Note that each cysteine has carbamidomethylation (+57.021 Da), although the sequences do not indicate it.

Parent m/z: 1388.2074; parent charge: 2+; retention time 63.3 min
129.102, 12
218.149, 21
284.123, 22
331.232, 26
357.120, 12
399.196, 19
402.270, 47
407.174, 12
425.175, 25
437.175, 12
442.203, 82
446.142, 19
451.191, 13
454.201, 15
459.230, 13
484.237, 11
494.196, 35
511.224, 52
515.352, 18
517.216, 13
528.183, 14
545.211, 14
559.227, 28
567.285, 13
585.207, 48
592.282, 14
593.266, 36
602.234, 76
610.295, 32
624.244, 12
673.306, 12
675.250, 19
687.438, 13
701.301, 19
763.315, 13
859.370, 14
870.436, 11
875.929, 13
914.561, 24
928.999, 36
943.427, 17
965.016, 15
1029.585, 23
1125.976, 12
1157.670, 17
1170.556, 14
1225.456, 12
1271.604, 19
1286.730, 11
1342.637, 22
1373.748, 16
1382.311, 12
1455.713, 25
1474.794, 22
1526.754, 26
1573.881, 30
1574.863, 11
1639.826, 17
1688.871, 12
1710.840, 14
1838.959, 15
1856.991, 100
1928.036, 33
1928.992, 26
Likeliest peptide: [+43.0058]-LGNNCVFAPADVTSEKDVQTALALAK
Certainty: confident
Theoretical neutral mass: 2774.3909 Da | Precursor error: +3.4 ppm | Share of listed intensity explained: 54% | Protein: 3-hydroxyacyl-CoA dehydrogenase type-2 (HSD17B10, Q99714) | Protein positions: 54-79 | Taxon: Homo sapiens | Observed mass: 2774.400 Da | Order not shown by the fragments: L1-N4, P9-D11, V18-Q19, T20-A21, A25-K26
Fragment ions: 1856.991 -> y18+, 442.203 -> b4+, 602.234 -> b5+, 585.207 -> b5-NH3+, 402.270 -> y4+, 928.999 -> y18++, 1928.036 -> y19+, 1573.881 -> y15+, 331.232 -> y3+, 425.175 -> b4-NH3+, 914.561 -> y9+, 1029.585 -> y10+, 1474.794 -> y14+, 284.123 -> internal PAD, 218.149 -> y2+, 446.142 -> internal GNNC, 701.301 -> b6+, 515.352 -> y5+, 1157.670 -> y11+, 1373.748 -> y13+, 1838.959 -> y18-H2O+, 687.438 -> y7+, 407.174 -> internal CVF, 673.306 -> a6+, 129.102 -> a1+, 1286.730 -> y12+, 484.237 -> internal PADVT

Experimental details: The sample derives from Homo sapiens. Conditions of this sample: clinical group: histologically normal; time: fetal; material: testis; extract: basic reversed-phase peptide fractionation; method: basic reversed-phase fractionation, LTQ Orbitrap Elite; fraction: 29. Digestion enzyme: trypsin. The fragments were produced by HCD.